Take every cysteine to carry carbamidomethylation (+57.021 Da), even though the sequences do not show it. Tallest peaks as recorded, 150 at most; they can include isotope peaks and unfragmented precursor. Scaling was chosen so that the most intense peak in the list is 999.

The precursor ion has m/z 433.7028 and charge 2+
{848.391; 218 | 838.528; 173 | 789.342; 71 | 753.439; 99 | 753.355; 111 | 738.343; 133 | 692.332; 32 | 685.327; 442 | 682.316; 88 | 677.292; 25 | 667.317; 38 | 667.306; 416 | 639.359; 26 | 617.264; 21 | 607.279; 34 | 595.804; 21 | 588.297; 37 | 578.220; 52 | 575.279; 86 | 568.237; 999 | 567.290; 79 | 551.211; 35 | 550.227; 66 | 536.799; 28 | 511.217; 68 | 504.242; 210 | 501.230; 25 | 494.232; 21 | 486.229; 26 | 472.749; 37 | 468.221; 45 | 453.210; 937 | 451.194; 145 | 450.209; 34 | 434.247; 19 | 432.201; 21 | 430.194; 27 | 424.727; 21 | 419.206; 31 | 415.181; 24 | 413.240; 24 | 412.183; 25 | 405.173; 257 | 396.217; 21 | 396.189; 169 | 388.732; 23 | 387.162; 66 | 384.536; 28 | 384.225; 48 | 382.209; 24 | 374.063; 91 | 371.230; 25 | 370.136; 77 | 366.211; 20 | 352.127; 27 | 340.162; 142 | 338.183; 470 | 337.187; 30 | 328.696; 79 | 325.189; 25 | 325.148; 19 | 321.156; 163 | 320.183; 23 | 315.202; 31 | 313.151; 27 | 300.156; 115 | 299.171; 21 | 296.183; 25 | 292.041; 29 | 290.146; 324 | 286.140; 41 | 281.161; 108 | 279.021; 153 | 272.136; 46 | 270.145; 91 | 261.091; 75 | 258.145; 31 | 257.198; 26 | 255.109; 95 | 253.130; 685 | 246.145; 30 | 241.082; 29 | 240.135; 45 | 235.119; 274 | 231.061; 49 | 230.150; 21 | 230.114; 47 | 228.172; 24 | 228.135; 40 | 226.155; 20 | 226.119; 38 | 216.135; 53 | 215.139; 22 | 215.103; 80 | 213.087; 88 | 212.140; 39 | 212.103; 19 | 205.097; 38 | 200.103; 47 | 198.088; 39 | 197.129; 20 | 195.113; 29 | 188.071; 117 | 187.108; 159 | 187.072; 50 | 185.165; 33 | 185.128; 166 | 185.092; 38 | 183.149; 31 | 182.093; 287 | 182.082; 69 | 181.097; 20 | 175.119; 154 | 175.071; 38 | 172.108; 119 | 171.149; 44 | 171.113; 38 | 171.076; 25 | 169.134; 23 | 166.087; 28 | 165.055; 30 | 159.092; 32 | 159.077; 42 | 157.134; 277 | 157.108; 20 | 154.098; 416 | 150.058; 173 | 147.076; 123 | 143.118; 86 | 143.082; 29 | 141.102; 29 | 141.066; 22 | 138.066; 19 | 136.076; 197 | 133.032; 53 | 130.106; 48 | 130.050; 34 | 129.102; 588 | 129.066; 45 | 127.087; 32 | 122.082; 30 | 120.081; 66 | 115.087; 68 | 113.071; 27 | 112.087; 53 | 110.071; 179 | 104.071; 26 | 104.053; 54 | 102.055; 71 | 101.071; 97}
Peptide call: QAVDDRY (99%)
PTMs: none | Molecular formula: C36H55N11O14 | Precursor error: -2.2 ppm | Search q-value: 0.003 | Measured neutral mass: 865.391 Da | Stretches of unproven order: none
Matched peaks: a1 at 101.071 | R-NH3 immonium at 112.087 | Y immonium at 136.076 | a2 at 172.108 | y1 at 182.082 | b2-H2O at 182.093 | b2 at 200.103 | b3-H2O at 281.161 | internal AVD at 286.140 | b3 at 299.171 | y2-NH3 at 321.156 | y5-H2O^2 at 325.148 | y2 at 338.183 | internal DDR at 387.162 | b4-H2O at 396.189 | y3 at 453.210 | internal VDDR at 486.229 | b5-H2O at 511.217 | y4-H2O at 550.227 | y4-NH3 at 551.211 | y4 at 568.237 | y5 at 667.306 | b6-H2O at 667.317 | b6 at 685.327 | y6 at 738.343

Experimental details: This sample is of Caenorhabditis elegans origin. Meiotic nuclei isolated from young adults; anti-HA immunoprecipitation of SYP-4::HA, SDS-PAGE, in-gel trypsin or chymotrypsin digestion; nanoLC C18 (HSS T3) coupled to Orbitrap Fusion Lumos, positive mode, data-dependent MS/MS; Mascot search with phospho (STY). Conditions of this sample: strain: syp-4::ha(ie29); gfp::cosa-1(meIs8); genotype: HA-tagged SYP-4, GFP-tagged COSA-1; material: meiotic nuclei from germline; time: young adult (48 hours after L1); medium: peptone-enriched nematode growth medium with E. coli OP50; treatment: bait: anti-HA antibody (SYP-4::HA); extract: anti-HA immunoprecipitation, in-gel digestion. Digestion enzyme: chymotrypsin.